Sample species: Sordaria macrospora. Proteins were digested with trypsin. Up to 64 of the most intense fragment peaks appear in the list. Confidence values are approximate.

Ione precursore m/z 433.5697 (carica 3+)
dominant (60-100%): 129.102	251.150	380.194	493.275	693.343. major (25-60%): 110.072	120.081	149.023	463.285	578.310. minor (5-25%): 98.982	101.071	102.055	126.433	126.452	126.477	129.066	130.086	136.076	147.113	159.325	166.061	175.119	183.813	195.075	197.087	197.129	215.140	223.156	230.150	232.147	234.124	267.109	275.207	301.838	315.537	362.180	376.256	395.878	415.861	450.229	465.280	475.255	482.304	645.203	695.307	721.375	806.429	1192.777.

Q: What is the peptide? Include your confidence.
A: LHELLDDSTKK [confident]

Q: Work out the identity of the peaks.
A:
mz,ion
129.102,y1-H2O
380.194,b3
493.275,b4
693.343,y6
251.150,b2
578.310,y5
110.072,imm. H
463.285,y4
130.086,y1-NH3
147.113,y1
230.150,int TK
806.429,y7
376.256,y3
223.156,a2
275.207,y2
232.147,y4++
362.180,b3-H2O
102.055,imm. E
721.375,b6
465.280,a4
395.878,y10+++
267.109,int HE